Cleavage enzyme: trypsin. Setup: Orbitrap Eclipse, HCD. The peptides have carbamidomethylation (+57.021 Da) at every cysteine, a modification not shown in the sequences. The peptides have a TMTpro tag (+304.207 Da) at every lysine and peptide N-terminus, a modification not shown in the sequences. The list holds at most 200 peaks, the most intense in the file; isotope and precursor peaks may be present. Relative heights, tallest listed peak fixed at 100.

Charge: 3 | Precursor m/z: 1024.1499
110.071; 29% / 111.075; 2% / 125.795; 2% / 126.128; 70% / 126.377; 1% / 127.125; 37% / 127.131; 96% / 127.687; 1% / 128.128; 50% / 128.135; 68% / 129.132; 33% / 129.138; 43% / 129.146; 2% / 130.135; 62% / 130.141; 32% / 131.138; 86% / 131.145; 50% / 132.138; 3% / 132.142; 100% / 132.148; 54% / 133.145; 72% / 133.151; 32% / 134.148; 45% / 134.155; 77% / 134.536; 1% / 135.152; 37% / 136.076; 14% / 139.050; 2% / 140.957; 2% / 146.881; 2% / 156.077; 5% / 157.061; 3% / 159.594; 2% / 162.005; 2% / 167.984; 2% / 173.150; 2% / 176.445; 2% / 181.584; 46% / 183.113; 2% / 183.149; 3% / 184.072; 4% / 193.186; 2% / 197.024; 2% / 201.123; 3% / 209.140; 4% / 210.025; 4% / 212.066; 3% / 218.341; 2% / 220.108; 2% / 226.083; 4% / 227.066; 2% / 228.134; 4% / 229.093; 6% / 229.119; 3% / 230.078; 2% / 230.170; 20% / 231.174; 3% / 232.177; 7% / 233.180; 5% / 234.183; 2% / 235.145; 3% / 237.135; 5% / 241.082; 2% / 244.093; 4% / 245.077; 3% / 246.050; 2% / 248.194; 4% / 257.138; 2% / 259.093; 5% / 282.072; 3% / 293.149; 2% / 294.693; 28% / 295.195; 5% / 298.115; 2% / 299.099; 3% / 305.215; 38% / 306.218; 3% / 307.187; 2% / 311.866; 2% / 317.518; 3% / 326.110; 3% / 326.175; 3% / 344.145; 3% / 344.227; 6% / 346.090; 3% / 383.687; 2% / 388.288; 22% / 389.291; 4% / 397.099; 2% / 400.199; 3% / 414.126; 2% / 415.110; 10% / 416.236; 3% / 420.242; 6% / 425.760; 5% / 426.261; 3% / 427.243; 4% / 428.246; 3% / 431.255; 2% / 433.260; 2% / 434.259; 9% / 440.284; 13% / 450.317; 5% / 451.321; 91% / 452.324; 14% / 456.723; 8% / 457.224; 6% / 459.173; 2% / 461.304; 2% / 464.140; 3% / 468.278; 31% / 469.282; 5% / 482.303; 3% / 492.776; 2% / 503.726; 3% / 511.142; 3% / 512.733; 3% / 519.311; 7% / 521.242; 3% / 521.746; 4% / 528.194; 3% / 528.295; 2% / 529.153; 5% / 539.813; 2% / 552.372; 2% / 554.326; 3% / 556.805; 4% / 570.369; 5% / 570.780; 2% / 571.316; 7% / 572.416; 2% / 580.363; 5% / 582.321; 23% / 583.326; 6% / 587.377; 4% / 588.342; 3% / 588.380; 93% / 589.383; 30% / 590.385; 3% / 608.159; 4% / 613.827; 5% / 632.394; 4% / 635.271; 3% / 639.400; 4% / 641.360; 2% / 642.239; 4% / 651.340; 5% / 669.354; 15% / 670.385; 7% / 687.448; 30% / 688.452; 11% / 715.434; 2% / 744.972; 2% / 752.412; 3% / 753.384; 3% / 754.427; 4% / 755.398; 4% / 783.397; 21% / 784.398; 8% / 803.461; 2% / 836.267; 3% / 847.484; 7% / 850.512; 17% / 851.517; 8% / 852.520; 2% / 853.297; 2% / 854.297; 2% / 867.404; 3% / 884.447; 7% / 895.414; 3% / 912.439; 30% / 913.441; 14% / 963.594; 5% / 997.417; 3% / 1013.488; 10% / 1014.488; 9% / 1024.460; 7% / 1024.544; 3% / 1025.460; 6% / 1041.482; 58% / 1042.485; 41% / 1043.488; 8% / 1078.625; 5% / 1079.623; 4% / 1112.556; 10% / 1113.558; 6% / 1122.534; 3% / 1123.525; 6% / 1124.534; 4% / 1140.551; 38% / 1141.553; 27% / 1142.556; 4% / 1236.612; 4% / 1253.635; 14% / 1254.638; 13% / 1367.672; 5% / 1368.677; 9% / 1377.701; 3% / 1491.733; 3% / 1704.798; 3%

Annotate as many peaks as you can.
110.071 is imm H, 111.075 is imm H M+1, 126.128 is tag reporter, 127.125 is tag reporter, 127.131 is tag reporter, 128.128 is tag reporter, 128.135 is tag reporter, 129.132 is tag reporter, 129.138 is tag reporter, 130.135 is tag reporter, 130.141 is tag reporter, 131.138 is tag reporter, 131.145 is tag reporter, 132.138 is tag reporter, 132.142 is tag reporter, 132.148 is tag reporter, 133.145 is tag reporter, 133.151 is tag reporter, 134.148 is tag reporter, 134.155 is tag reporter, 135.152 is tag reporter, 136.076 is imm Y, 201.123 is internal-EV-CO, 209.140 is internal-VH-CO, 226.083 is internal-NE-H2O, 228.134 is internal-LN, 229.093 is internal-NN, 229.119 is internal-EV, 237.135 is internal-VH, 241.082 is internal-EE-H2O, 244.093 is internal-NE, 259.093 is internal-EE, 294.693 is y2++, 295.195 is y2++ M+1, 305.215 is whole tag, 306.218 is whole tag M+1, 344.145 is internal-DDL, 344.227 is y3++, 346.090 is internal-DDD, 400.199 is internal-YVH, 425.760 is y4++, 426.261 is y4++ M+1, 440.284 is a1, 451.321 is y1, 452.324 is y1 M+1, 459.173 is internal-DDDL, 468.278 is b1, 469.282 is b1 M+1, 482.303 is y5++, 539.813 is y6++, 554.326 is a2, 570.369 is y2-H2O, 582.321 is b2, 583.326 is b2 M+1, 588.380 is y2, 589.383 is y2 M+1, 590.385 is y2 M+2, 641.360 is a3, 651.340 is b3-H2O, 669.354 is b3, 687.448 is y3, 688.452 is y3 M+1, 755.398 is a4, 783.397 is b4, 784.398 is b4 M+1, 850.512 is y4, 851.517 is y4 M+1, 852.520 is y4 M+2, 884.447 is a5, 895.414 is b5-NH3, 912.439 is b5, 913.441 is b5 M+1, 963.594 is y5, 1013.488 is a6, 1014.488 is a6 M+1, 1041.482 is b6, 1042.485 is b6 M+1, 1043.488 is b6 M+2, 1078.625 is y6, 1079.623 is y6 M+1, 1112.556 is a7, 1113.558 is a7 M+1, 1122.534 is b7-H2O, 1123.525 is b7-NH3, 1124.534 is b7-NH3 M+1, 1140.551 is b7, 1141.553 is b7 M+1, 1142.556 is b7 M+2, 1236.612 is b8-NH3, 1253.635 is b8, 1254.638 is b8 M+1, 1367.672 is b9, 1377.701 is y9-H3PO4, 1491.733 is y10-H3PO4

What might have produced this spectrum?
YNSNEEVLNNNS(+79.97)DDDLYVHK
Match confidence: very high

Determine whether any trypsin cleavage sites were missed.
Missed cleavages: none.